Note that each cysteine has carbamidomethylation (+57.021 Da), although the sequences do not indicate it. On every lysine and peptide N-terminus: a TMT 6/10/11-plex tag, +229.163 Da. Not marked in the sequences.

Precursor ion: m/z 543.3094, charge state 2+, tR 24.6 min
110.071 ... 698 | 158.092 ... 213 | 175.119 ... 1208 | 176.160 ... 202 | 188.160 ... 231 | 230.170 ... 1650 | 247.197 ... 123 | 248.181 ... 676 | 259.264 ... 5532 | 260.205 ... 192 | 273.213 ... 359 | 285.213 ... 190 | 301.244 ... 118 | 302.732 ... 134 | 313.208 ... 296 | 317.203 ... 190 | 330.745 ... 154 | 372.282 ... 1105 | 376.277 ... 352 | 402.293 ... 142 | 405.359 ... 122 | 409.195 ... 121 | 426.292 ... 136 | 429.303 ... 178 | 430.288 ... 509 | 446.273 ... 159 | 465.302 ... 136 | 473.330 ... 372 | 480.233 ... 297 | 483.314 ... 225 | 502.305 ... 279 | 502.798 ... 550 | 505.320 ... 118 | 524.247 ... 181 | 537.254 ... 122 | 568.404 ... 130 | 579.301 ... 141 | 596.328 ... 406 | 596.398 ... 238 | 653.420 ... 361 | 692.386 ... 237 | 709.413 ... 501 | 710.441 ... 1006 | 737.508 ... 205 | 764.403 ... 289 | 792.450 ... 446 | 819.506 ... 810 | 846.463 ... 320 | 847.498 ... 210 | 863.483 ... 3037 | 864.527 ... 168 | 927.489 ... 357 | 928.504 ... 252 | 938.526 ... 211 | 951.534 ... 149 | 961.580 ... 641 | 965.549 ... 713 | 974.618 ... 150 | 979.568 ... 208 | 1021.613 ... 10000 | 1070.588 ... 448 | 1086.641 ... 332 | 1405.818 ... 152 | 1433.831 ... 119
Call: M(ox)IGLGGHR (highly likely, 90%)
PTMs: oxidation on M1; Elemental formula: C43[13C]4H81N14[15N]O12S; Calculated mass: 1084.6014 Da; Share of listed intensity explained: 19%; Bonds covered: 3 of 7; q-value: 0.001; Organism: Bacillus subtilis
Peak assignments: imm. H (110.071), y1-NH3 (158.092), y1 (175.119), tag ion (230.170), y4-NH3 (409.195), b2-CH4SO (426.292), b3-CH4SO (483.314), y6-NH3 (579.301), y6 (596.328), b4-CH4SO (596.398), b5-CH4SO (653.420), y7-NH3 (692.386), y7 (709.413), b6-CH4SO (710.441), b7-CH4SO (847.498)

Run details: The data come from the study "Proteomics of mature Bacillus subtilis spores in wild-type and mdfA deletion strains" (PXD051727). Species of origin: Bacillus subtilis PY79. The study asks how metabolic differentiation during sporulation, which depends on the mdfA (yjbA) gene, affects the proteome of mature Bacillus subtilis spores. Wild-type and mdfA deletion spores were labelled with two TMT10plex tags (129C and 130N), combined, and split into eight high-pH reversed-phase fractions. Recorded for this sample: strain: PY79; material: mature spores; extract: high pH reversed-phase peptide fraction; fraction: 5. Protease for the digest: trypsin. Instrument of acquisition: Orbitrap Fusion.